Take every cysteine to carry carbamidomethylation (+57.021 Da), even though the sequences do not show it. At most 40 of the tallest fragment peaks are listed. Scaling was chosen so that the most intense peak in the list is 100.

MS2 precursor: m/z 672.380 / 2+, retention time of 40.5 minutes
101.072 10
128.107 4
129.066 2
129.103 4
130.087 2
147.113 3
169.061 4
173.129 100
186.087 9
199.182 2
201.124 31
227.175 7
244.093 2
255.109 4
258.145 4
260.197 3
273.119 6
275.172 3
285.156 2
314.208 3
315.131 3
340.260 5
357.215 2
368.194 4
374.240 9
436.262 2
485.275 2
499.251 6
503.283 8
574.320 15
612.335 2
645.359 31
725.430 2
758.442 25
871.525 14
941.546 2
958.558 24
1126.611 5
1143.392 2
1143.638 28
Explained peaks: 147.113 [y1]; 260.197 [y2]; 374.240 [y3]; 503.283 [y4]; 574.320 [y5]; 645.359 [y6]; 758.442 [y7]; 871.525 [y8]; 436.262 [y8²⁺]; 958.558 [y9]; 1143.638 [y11]; 201.124 [b2]; 258.145 [b3]; 129.103 [y1-H2O]; 130.087 [y1-NH3]; 357.215 [y3-NH3]; 485.275 [y4-H2O]; 1126.611 [y11-NH3]; 368.194 [b4-H2O]; 173.129 [a2]; 186.087 [internal-GQ]; 199.182 [internal-LI-CO]; 227.175 [internal-LI]; 244.093 [internal-EN]; 255.109 [internal-GQS-H2O]; 273.119 [internal-GQS]; 285.156 [internal-VGQ]; 314.208 [internal-SLI]; 315.131 [internal-AEN]; 101.072 [imm(Q)]
Peptide: TVGQSLIAAENLK [0.99]
Mods: none
Chemical formula: C58H102N16O20
Monoisotopic mass: 1342.7456 Da
Explained intensity: 92%
Bonds covered: 11 of 12
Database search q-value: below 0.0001
Measured neutral mass: 1342.745 Da
Residues the ladder does not order: T1-V2

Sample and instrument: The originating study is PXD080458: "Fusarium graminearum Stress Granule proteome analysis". The sample comes from Fusarium graminearum. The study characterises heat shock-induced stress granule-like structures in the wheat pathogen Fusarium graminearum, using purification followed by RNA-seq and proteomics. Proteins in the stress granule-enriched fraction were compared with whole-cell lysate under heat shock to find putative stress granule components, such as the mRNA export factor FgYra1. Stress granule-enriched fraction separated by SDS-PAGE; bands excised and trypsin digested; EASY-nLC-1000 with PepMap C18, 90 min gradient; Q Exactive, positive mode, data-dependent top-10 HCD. Sample conditions: extract: stress granule-enriched fraction. Enzyme used for proteolysis: trypsin. MS used: Q Exactive.